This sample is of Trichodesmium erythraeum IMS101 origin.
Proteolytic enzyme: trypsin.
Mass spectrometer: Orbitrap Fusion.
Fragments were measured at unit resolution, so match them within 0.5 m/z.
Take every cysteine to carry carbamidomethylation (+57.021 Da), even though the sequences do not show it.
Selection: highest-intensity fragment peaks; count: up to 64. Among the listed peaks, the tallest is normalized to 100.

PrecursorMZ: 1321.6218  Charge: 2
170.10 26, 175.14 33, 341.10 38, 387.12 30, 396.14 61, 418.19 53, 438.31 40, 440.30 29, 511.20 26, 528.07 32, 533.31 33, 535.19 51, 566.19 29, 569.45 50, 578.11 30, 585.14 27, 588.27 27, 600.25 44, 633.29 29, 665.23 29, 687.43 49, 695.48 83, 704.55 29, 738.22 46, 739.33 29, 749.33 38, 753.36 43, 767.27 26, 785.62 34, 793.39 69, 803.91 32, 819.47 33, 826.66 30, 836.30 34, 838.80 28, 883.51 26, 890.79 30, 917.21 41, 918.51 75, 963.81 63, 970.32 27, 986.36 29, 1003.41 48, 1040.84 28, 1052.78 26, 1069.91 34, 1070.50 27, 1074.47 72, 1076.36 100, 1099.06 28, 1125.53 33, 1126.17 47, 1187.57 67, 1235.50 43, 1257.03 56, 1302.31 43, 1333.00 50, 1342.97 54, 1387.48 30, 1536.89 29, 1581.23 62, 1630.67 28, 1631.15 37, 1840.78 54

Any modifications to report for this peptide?
None.

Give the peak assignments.
175.14: y(1)
387.12: b(4)
418.19: y(4)
533.31: y(5)
687.43: b(6)
986.36: y(9)-NH3
1003.41: y(9)
1074.47: y(10)
1187.57: y(11)
1257.03: y(23)^2
1387.48: y(13)
1630.67: y(15)
1840.78: y(17)

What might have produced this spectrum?
ESAVNWDPIDQTVLANEQVDGEGR (99%)

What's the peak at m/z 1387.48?
The signal at m/z 1387.48 is annotated y(13): the last 13 residues (TVLANEQVDGEGR), charge 1+.